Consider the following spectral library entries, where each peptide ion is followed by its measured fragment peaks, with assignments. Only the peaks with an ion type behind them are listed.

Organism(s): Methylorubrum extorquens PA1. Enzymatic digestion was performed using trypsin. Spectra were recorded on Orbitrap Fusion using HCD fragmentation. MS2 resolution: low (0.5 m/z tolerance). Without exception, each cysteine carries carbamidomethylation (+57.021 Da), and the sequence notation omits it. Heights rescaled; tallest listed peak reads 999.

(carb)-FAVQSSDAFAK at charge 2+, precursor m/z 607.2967
(120.25 199) [immonium F]
(129.23 170) [y1-H2O]
(130.22 217) [y1-NH3]
(147.02 124) [y1]
(163.14 278) [a1]
(191.02 721) [b1]
(262.11 999) [b2]
(436.29 142) [y4]
(551.41 186) [y5]
(638.33 251) [y6]
(725.39 427) [y7]
(835.31 189) [y8-H2O]
(853.56 338) [y8]
(952.53 230) [y9]
P(correct): 0.85

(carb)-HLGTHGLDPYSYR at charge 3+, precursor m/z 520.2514
(110.25 148) [immonium H]
(136.11 293) [immonium Y]
(153.09 116) [a1]
(157.14 50) [y1-H2O]
(158.07 86) [y1-NH3]
(181.11 164) [b1]
(323.59 57) [b6++]
(343.12 337) [y5++]
(425.19 169) [y3]
(554.45 129) [y9++]
(570.37 95) [y4-H2O]
(588.25 177) [y4]
(633.51 61) [y11++]
(667.39 58) [y5-H2O]
(685.39 999) [y5]
(686.40 210) [y5 isotope]
(690.02 149) [y12++]
(800.39 159) [y6]
(913.52 67) [y7]
(970.57 176) [y8]
P(correct): 0.85

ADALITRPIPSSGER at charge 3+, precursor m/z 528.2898
(159.13 70) [a2]
(175.10 67) [y1]
(187.02 167) [b2]
(258.10 195) [b3]
(499.94 51) [y9++]
(524.99 28) [b10++]
(535.37 36) [y5]
(550.48 402) [y10++]
(606.99 999) [y11++]
(632.27 223) [y6]
(633.30 48) [y6 isotope]
(663.49 462) [y12++]
(699.04 329) [y13++]
(756.53 175) [y14++]
(842.54 63) [y8]
(843.45 35) [y8 isotope]
(951.49 59) [b9]
P(correct): 0.99